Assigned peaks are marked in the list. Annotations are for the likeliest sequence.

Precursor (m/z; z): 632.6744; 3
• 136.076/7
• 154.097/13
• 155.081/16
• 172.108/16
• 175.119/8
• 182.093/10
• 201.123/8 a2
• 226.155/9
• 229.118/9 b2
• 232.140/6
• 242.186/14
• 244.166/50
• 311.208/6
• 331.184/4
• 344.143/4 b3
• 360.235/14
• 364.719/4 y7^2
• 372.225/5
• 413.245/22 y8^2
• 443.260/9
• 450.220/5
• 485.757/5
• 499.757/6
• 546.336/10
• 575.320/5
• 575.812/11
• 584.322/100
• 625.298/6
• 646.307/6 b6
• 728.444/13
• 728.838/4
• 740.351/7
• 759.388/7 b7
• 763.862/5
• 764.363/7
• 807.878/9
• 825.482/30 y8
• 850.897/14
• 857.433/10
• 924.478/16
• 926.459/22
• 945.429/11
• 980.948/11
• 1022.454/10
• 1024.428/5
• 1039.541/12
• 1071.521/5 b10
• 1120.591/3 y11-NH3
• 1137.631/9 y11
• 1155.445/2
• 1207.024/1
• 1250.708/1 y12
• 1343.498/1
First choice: LDDSSKLPSQPPEGLKGK (high)
Chemical formula: C82H138N22O29
Theoretical neutral mass: 1895.0000 Da
Precursor error: +0.7 ppm
Intensity explained: 18%
Neutral mass: 1895.001 Da

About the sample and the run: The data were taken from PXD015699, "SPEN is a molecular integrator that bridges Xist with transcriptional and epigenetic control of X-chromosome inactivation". The sample analysed here came from Mus musculus. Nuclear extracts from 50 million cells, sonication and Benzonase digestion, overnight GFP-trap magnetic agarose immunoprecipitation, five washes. The sample: material: nuclear extract; extract: GFP-trap immunoprecipitate. The digesting enzyme was trypsin. How were the spectra acquired? On Q Exactive HF-X, using HCD.